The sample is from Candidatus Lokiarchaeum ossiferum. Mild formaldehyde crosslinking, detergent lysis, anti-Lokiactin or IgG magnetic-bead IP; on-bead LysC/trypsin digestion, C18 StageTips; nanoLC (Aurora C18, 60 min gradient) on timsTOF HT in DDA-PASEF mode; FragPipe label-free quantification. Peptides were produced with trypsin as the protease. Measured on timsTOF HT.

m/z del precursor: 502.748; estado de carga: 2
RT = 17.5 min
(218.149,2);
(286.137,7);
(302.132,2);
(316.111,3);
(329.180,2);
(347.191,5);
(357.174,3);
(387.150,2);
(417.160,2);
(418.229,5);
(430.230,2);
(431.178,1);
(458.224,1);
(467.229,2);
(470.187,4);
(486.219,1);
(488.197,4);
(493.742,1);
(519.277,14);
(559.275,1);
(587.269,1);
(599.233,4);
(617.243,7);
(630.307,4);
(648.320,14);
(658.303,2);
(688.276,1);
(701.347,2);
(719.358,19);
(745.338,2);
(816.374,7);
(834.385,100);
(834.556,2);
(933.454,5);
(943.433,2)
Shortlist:
1. AVDAETAEKA, 99%
Chemical formula: C41H69N11O18 | Explained intensity: 89% | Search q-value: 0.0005 | Protein match: Immunoglobulin G-binding protein G (spg, P06654) | Position in protein: 316-325 | Organism: Streptococcus sp. | Observed mass: 1003.481 Da | Specificity: one end was not made by the enzyme | Stretches of unproven order: none
Interpreted peaks:
m/z 218.149: y2
m/z 286.137: b3
m/z 302.132: int. AET
m/z 316.111: int. DAE
m/z 329.180: y3-H2O
m/z 347.191: y3
m/z 357.174: b4
m/z 417.160: int. DAET
m/z 418.229: y4
m/z 430.230: int. TAEK
m/z 431.178: int. ETAE
m/z 458.224: b9^2
m/z 467.229: y9^2
m/z 486.219: b5
m/z 493.742: precursor-H2O^2
m/z 519.277: y5
m/z 559.275: a6
m/z 587.269: b6
m/z 630.307: y6-H2O
m/z 648.320: y6
m/z 658.303: b7
m/z 701.347: y7-H2O
m/z 719.358: y7
m/z 816.374: y8-H2O
m/z 834.385: y8
m/z 933.454: y9